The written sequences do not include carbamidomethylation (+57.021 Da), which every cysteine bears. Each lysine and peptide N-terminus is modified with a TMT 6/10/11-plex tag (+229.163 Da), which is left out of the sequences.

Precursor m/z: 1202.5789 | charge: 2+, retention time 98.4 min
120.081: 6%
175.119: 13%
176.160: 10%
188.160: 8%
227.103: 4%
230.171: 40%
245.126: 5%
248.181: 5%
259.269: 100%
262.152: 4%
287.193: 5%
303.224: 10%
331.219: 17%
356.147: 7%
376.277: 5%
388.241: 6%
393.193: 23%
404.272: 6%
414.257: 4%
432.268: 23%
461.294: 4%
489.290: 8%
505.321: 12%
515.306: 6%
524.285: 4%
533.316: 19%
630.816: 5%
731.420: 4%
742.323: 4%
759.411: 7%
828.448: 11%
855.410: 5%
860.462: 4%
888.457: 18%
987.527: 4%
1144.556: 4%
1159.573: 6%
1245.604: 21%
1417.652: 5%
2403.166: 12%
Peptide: TTTPEEVGDTAAFLFSDMSR
Probability: 99%
Monoisotopic mass: 2403.1467 Da | Precursor error: -1.4 ppm | Intensity explained: 61% | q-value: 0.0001 | From protein: Enoyl-[acyl-carrier-protein] reductase [NADH] FabI (fabI, P54616) | Protein positions: 221-240 | Organism: Bacillus subtilis
Peak assignments: 175.12 [y1], 262.15 [y2], 393.19 [y3], 742.32 [y6], 855.41 [y7], 1144.56 [y10], 1245.60 [y11], 1417.65 [y13], 331.22 [b1], 432.27 [b2], 533.32 [b3], 759.41 [b5], 888.46 [b6], 987.53 [b7], 1159.57 [b9], 245.13 [y2-NH3], 414.26 [b2-H2O], 515.31 [b3-H2O], 303.22 [a1], 404.27 [a2], 505.32 [a3], 731.42 [a5], 860.46 [a6], 227.10 [internal PE], 356.15 [internal PEE], 120.08 [Imm-F], 230.17 [cleaved tag]

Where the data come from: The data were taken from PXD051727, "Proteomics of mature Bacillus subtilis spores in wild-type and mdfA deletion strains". The material is from Bacillus subtilis PY79. The peptides result from digestion with trypsin. Mass spectrometer used: Orbitrap Fusion.